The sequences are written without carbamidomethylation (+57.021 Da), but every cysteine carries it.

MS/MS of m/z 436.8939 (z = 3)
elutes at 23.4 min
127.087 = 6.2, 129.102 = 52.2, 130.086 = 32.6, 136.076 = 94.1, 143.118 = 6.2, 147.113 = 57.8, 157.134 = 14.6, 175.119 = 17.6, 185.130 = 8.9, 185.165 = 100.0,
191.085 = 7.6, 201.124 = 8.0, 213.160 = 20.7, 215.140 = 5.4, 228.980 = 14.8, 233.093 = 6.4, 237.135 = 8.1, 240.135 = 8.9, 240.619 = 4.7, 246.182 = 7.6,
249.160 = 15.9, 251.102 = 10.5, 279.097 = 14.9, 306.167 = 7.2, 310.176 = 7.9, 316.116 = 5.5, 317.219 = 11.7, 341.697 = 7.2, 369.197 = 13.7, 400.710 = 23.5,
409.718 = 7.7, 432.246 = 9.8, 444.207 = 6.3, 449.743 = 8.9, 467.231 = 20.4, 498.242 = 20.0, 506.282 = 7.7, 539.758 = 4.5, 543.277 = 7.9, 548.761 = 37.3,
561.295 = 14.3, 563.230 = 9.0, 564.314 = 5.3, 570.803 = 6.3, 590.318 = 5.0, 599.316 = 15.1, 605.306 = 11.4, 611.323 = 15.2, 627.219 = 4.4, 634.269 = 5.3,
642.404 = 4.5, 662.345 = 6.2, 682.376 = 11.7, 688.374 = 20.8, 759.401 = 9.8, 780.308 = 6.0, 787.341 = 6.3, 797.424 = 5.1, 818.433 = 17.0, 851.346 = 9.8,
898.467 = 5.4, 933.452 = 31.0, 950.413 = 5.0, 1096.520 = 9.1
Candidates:
1. VIYDEKEN[Deamidated]AVK | 99%
Modifications: deamidation on N8 | Calculated monoisotopic mass: 1307.6609 Da | Intensity explained: 63% | Bonds covered: 9 of 10 | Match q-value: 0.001 | Order taken from the database: E5-K6
Assignments:
  129.102 y1-H2O
  130.086 y1-NH3
  136.076 Imm-Y
  147.113 y1
  185.165 a2
  213.160 b2
  246.182 y2
  251.102 int. YD-CO
  279.097 int. YD
  316.116 int. EN[Deamidated]A
  317.219 y3
  400.710 y7-H2O++
  409.718 y7++
  432.246 y4
  444.207 int. KEN[Deamidated]A
  467.231 y8++
  539.758 y9-H2O++
  543.277 y5-H2O
  548.761 y9++
  561.295 y5
  605.306 y10++
  818.433 y7
  933.452 y8
  1096.520 y9

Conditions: Sample conditions: organism: Metallosphaera javensis; material: whole cells; treatment: none (host monoculture). The protein sample was treated with trypsin for digestion. Fragmentation: HCD; instrument: Orbitrap Exploris 480.